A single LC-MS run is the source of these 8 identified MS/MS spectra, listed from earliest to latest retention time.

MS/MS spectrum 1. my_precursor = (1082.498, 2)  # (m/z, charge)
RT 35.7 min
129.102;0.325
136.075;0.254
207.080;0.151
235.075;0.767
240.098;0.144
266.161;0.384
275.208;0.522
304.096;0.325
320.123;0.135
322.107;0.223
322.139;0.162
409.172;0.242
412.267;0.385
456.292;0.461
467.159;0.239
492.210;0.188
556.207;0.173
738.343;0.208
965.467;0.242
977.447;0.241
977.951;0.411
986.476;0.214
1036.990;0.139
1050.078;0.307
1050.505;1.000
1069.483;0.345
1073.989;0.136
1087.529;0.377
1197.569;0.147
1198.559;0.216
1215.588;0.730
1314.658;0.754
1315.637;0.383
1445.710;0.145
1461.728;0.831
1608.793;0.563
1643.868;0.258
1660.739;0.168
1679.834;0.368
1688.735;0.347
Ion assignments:
| m/z | ion |
|---|---|
| 1050.505 | prec-64^2 |
| 1461.728 | y11 |
| 235.075 | b2 |
| 1314.658 | y10 |
| 1215.588 | y9 |
| 1608.793 | y12 |
| 275.208 | y2 |
| 412.267 | y3 |
| 266.161 | int(HK) |
| 1087.529 | y8 |
| 1679.834 | y13 |
| 1688.735 | b14-64 |
| 304.096 | b3-18 |
| 129.102 | y1-18 |
| 136.075 | imm. Y |
| 965.467 | y15^2 |
| 409.172 | int(SSYA) |
| 467.159 | b4-18 |
| 322.107 | b3 |
| 1198.559 | y9-17 |
| 986.476 | y7 |
| 492.210 | b5-64 |
| 556.207 | b5 |
| 322.139 | int(SYA) |
| 207.080 | a2 |
| 1197.569 | y9-18 |
| 1073.989 | prec-17^2 |
Best hit: M[+15.9949]SSYAFFVQTC[+57.0215]REEHKK
Estimated probability: 0.99

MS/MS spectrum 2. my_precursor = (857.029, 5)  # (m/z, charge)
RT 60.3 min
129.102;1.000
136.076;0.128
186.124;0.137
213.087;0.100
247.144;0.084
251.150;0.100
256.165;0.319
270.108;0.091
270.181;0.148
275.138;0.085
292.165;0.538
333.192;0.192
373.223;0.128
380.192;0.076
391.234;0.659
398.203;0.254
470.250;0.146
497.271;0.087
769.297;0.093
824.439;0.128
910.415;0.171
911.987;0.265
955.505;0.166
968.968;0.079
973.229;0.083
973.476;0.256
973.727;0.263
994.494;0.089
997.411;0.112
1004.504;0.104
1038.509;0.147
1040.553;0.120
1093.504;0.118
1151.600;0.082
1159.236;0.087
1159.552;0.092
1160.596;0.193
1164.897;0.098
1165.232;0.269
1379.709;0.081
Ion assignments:
| m/z | ion |
|---|---|
| 129.102 | y1-18 |
| 391.234 | b3 |
| 292.165 | b2 |
| 1165.232 | y29^3+i |
| 398.203 | int(PDGK) |
| 333.192 | y2 |
| 910.415 | y7 |
| 1038.509 | y8 |
| 470.250 | y3 |
| 136.076 | imm. Y |
| 373.223 | b3-18 |
| 1164.897 | y29^3 |
| 270.108 | int(PDG) |
| 1151.600 | y9 |
| 1379.709 | y11 |
| 968.968 | b17^2 |
Best hit: YKVPDGKPENEFAFNAEFKDKDFAIDIIKSTHDHWK isolated at M+1
Estimated probability: 0.90

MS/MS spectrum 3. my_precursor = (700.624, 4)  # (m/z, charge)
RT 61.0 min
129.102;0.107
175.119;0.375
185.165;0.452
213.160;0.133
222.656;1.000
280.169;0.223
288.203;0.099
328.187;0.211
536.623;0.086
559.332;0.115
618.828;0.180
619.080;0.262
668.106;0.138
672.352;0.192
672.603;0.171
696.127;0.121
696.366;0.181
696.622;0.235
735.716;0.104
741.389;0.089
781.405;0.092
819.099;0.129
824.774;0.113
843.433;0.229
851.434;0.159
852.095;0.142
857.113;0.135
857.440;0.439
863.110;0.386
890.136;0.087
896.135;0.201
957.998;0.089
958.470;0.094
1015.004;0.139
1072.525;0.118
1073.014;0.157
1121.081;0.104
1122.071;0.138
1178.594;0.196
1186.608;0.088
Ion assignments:
| m/z | ion |
|---|---|
| 222.656 | y3^2 |
| 185.165 | a2 |
| 857.440 | y7-17 |
| 863.110 | y21^3 |
| 175.119 | y1 |
| 619.080 | y20^4+i |
| 696.622 | prec-17^4+i |
| 280.169 | y4^2 |
| 328.187 | b3 |
| 896.135 | y22^3 |
| 1178.594 | b20^2 |
| 672.352 | y22^4 |
| 696.366 | prec-17^4 |
| 618.828 | y20^4 |
| 672.603 | y22^4+i |
| 213.160 | b2 |
| 696.127 | prec-18^4 |
| 559.332 | y4 |
| 824.774 | y20^3 |
| 1121.081 | b19^2 |
| 741.389 | y18^3 |
| 536.623 | y13^3 |
Best hit: IVDLHSRIEESIDRVYSLDDIRR
Estimated probability: 0.90

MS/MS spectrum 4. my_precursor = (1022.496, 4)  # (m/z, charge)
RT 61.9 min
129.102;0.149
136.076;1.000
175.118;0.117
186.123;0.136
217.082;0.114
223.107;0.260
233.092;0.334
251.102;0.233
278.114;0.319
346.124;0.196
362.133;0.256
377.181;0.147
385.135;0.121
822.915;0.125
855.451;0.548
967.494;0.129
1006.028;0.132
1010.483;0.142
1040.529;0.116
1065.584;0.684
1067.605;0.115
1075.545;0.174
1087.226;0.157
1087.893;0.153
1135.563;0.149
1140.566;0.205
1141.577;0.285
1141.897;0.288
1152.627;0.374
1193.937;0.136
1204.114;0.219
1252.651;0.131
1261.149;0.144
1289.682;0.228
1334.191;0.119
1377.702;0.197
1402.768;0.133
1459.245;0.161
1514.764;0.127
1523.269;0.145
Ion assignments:
| m/z | ion |
|---|---|
| 136.076 | imm. Y |
| 1065.584 | y9 |
| 855.451 | y7 |
| 1152.627 | y10 |
| 233.092 | b2-18 |
| 278.114 | int(YN) |
| 223.107 | a2 |
| 362.133 | b3-18 |
| 251.102 | b2 |
| 1289.682 | y11 |
| 1204.114 | y20^2 |
| 1377.702 | y23^2 |
| 346.124 | int(SEE) |
| 1075.545 | y18^2 |
| 1459.245 | y24^2 |
| 377.181 | int(VYN) |
| 1523.269 | y25^2 |
| 1402.768 | y12 |
| 1514.764 | y25-17^2 |
| 1334.191 | y22^2 |
| 175.118 | y1 |
| 217.082 | int(SE) |
Best hit: YSEEGVYNVQYSFIKEAEHHC[+57.0215]LLHSPIPVNC[+57.0215]PIR isolated at M+1
Estimated probability: 0.85
Other contenders: something else (prob. 0.15)

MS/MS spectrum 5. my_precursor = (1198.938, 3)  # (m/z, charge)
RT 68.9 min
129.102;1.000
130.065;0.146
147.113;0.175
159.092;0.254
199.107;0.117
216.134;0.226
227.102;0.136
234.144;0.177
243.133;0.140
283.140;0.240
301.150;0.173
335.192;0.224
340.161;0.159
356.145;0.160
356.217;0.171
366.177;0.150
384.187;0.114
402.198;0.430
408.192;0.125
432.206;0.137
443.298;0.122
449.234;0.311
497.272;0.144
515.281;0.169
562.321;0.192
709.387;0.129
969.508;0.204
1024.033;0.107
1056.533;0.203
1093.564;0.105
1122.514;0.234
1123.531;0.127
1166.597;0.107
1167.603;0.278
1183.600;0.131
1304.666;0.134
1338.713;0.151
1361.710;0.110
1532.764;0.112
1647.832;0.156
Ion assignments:
| m/z | ion |
|---|---|
| 129.102 | y1-18 |
| 402.198 | b4 |
| 449.234 | y4 |
| 159.092 | y3-18^2 |
| 283.140 | b3-18 |
| 216.134 | y2-18 |
| 335.192 | y3 |
| 969.508 | y8 |
| 1056.533 | y9 |
| 562.321 | y5 |
| 234.144 | y2 |
| 147.113 | y1 |
| 301.150 | b3 |
| 356.217 | int(LEI) |
| 515.281 | b5 |
| 497.272 | b5-18 |
| 243.133 | int(EL) |
| 432.206 | y4-17 |
| 1304.666 | y22^2 |
| 1183.600 | y20^2 |
| 709.387 | y6 |
| 408.192 | int(PYF) |
| 384.187 | b4-18 |
Best hit: DGKTLNDELEIIEGMKFDRGYISPYFINTSK isolated at M+1
Estimated probability: 0.90

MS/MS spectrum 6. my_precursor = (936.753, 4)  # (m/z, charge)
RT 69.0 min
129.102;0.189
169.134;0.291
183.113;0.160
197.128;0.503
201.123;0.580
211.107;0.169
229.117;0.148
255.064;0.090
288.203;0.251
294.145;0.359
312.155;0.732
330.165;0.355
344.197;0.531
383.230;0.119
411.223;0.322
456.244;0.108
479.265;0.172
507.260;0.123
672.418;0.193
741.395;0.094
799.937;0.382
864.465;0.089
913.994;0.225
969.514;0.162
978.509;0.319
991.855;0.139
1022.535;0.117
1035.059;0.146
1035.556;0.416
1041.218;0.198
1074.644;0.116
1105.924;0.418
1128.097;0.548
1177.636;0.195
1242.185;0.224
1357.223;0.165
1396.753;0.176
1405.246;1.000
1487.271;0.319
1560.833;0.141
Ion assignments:
| m/z | ion |
|---|---|
| 1405.246 | y24^2 |
| 312.155 | b3-18 |
| 201.123 | a2 |
| 1128.097 | y19^2 |
| 344.197 | int(PVF) |
| 197.128 | int(VP) |
| 1105.924 | y28^3 |
| 799.937 | y14^2 |
| 330.165 | b3 |
| 411.223 | b4-18 |
| 978.509 | y17^2 |
| 169.134 | int(VP-28) |
| 288.203 | y2 |
| 913.994 | y16^2 |
| 1177.636 | y20^2 |
| 672.418 | y5 |
| 1396.753 | y24-17^2 |
| 211.107 | b2-18 |
| 969.514 | y17-18^2 |
| 229.117 | b2 |
| 1035.059 | y18^2 |
| 507.260 | int(PVFY) |
| 456.244 | int(PTEK) |
| 741.395 | int(PTEKVW) |
| 864.465 | y15^2 |
Best hit: EVTVPVFYPTEKVWLEVEPVGMLKEGDRVEIR
Estimated probability: 0.90

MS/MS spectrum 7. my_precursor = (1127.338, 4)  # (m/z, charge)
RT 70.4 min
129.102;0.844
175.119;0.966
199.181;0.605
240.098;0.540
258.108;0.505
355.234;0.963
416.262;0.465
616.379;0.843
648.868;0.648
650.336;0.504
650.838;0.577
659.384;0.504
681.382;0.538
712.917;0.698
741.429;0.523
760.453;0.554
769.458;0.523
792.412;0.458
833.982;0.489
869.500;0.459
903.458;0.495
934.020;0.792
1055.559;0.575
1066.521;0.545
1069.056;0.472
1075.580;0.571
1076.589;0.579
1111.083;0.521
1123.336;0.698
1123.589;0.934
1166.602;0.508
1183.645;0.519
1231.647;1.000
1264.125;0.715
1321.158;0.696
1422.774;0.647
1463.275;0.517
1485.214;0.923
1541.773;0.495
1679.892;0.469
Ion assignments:
| m/z | ion |
|---|---|
| 175.119 | y1 |
| 1485.214 | y25^2 |
| 934.020 | b16^2 |
| 1264.125 | y21^2 |
| 712.917 | b12^2 |
| 648.868 | b11^2 |
| 1055.559 | b9 |
| 760.453 | b13-18^2 |
| 1066.521 | y8 |
| 240.098 | int(QE-18) |
| 769.458 | b13^2 |
| 741.429 | b6 |
| 1183.645 | b10 |
| 258.108 | int(QE) |
| 659.384 | y5 |
| 903.458 | y7 |
| 1541.773 | y26^2 |
| 833.982 | b14^2 |
| 869.500 | b15^2 |
| 792.412 | y12^2 |
Best hit: RQLETLGQEKLKLEAELGNMQGLVEDFKNKYEDEINKR
Estimated probability: 0.90

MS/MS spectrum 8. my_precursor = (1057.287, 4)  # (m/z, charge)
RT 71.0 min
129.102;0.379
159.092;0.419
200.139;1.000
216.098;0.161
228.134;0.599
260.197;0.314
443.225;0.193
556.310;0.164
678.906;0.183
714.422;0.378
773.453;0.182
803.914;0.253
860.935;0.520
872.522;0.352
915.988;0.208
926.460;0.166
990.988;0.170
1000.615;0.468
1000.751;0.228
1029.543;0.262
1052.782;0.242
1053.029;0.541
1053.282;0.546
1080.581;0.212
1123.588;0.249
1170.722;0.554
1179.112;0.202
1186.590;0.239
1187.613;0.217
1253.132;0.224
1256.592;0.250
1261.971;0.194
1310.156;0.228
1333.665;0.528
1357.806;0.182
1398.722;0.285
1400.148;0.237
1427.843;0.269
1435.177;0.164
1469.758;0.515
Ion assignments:
| m/z | ion |
|---|---|
| 200.139 | a2 |
| 228.134 | b2 |
| 1170.722 | y10 |
| 1053.282 | prec-17^4+2i |
| 1053.029 | prec-17^4+i |
| 860.935 | b15^2 |
| 1469.758 | b13 |
| 1000.615 | y8 |
| 159.092 | imm. W |
| 129.102 | y1-18 |
| 714.422 | y12^2 |
| 872.522 | y7 |
| 260.197 | y2 |
| 1398.722 | b12 |
| 1427.843 | y12 |
| 1029.543 | y18^2 |
| 803.914 | b14^2 |
| 1123.588 | y20^2 |
| 1052.782 | prec-17^4 |
| 1310.156 | y23^2 |
| 1253.132 | y22^2 |
| 1187.613 | y21^2 |
| 1179.112 | y21-17^2 |
| 443.225 | b4 |
| 678.906 | y11^2 |
| 773.453 | y6 |
| 926.460 | b16^2 |
| 556.310 | b5 |
| 1435.177 | b26^2 |
| 216.098 | int(SQ) |
Best hit: NLSQILSDREEIAHNMQSTLDDATDAWGIKVERVEIK isolated at M+1
Estimated probability: 0.90

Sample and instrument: The analysed material came from Homo sapiens. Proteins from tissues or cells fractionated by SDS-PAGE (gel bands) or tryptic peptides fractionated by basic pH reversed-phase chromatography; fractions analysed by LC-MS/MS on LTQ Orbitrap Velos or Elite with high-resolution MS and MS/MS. The sample: clinical group: histologically normal; time: fetal; material: ovary; extract: basic reversed-phase peptide fractionation; method: basic reversed-phase fractionation, LTQ Orbitrap Elite; fraction: 13. Protease used: trypsin. MS2 fragmentation method: HCD.